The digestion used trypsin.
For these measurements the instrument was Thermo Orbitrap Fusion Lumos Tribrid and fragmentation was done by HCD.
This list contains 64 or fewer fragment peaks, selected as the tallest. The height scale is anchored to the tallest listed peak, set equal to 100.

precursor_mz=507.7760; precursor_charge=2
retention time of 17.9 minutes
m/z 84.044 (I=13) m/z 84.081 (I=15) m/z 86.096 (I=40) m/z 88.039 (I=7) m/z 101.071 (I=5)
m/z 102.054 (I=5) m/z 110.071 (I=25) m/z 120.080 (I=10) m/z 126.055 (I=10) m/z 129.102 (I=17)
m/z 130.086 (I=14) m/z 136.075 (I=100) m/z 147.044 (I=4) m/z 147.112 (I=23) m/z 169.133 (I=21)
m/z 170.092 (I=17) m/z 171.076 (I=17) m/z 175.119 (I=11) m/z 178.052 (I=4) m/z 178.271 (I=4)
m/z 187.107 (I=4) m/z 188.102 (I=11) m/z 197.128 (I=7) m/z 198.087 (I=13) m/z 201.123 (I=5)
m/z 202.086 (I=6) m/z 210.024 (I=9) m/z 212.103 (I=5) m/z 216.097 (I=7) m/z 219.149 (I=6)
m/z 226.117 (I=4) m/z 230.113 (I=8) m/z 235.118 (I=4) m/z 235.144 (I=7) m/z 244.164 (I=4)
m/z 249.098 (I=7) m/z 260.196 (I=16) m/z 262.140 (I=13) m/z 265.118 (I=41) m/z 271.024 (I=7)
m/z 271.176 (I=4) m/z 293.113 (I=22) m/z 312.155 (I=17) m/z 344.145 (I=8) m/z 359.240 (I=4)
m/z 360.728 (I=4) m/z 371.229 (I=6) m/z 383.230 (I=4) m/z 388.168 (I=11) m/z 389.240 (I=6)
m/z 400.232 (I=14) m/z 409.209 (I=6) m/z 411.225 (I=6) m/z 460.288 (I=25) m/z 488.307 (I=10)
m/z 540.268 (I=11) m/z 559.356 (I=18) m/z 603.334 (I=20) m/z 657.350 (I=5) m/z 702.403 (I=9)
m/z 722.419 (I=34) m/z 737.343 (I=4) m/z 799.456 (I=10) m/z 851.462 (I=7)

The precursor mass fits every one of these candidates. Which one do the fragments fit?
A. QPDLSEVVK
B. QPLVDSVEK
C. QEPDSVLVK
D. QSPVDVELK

It is D, QSPVDVELK. Tally of matched b and y ions: 2 for A, 2 for B, 1 for C and 9 for D.

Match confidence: secure
Ion assignments: 147.112 y1 +K, 260.196 y2 +L, 389.240 y3 +E, 488.307 y4 +V, 603.334 y5 +D, 702.403 y6 +V, 799.456 y7 +P, 400.232 y7²⁺, 216.097 b2 +QS, 129.102 y1-H2O, 130.086 y1-NH3, 371.229 y3-H2O, 198.087 b2-H2O, 737.343 b7-H2O, 101.071 a1, 188.102 a2, 312.155 internal PVD, 344.145 internal DVE, 411.225 internal PVDV, 540.268 internal PVDVE, 84.044 immonium E-H2O, 84.081 immonium K-NH3, 86.096 immonium L/I, 88.039 immonium D, 102.054 immonium E